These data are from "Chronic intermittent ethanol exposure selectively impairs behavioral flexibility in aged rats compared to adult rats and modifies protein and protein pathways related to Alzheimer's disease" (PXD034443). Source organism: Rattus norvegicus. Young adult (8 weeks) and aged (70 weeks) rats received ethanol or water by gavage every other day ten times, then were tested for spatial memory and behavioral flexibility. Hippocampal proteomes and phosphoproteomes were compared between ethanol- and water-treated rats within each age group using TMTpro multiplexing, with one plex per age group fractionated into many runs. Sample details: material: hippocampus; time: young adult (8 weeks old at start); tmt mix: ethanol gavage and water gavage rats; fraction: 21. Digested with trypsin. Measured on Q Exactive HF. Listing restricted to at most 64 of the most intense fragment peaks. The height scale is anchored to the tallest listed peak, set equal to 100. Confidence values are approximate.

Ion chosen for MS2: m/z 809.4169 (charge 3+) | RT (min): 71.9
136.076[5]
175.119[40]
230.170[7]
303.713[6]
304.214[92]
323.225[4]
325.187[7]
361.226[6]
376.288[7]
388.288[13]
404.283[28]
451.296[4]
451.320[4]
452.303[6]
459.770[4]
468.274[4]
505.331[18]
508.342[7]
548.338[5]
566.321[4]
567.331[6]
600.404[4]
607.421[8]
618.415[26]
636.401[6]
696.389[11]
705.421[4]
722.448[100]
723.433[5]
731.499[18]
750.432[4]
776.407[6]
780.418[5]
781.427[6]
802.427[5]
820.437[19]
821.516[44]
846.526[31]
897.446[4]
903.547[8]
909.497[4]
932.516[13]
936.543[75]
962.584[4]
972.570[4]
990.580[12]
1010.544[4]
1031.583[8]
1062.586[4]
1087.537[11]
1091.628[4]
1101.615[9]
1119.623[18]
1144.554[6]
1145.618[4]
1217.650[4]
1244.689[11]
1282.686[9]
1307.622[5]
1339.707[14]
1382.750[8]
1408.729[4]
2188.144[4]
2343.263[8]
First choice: (+304.21)-VTLLDGSEYGC(+47.98)DVDK(+304.21)R
Confidence in the match: 90%
Mods: a TMTpro tag on the N-terminus, trioxidation on C11 and a TMTpro tag on K15
Elemental formula: C90[13C]14H170N22[15N]4O37S
Intensity explained: 73%
Cleavages seen: 15 of 15
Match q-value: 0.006
Observed mass: 2425.229 Da
Marked peaks: y1 at 175.12 | y2 at 607.42 | y2(2+) at 304.21 | y3 at 722.45 | y4 at 821.52 | y5 at 936.54 | y6 at 1087.54 | y7 at 1144.55 | y8 at 1307.62 | b1 at 404.28 | b2 at 505.33 | b3 at 618.42 | b4 at 731.50 | b5 at 846.53 | b6 at 903.55 | b7 at 990.58 | b8 at 1119.62 | b9 at 1282.69 | b10 at 1339.71 | y3-NH3 at 705.42 | y5-H2O(2+) at 459.77 | b3-H2O at 600.40 | b7-H2O at 972.57 | b8-H2O at 1101.62 | a1 at 376.29 | a7 at 962.58 | a8 at 1091.63 | int. DK(+304.21) at 548.34 | imm(Y) at 136.08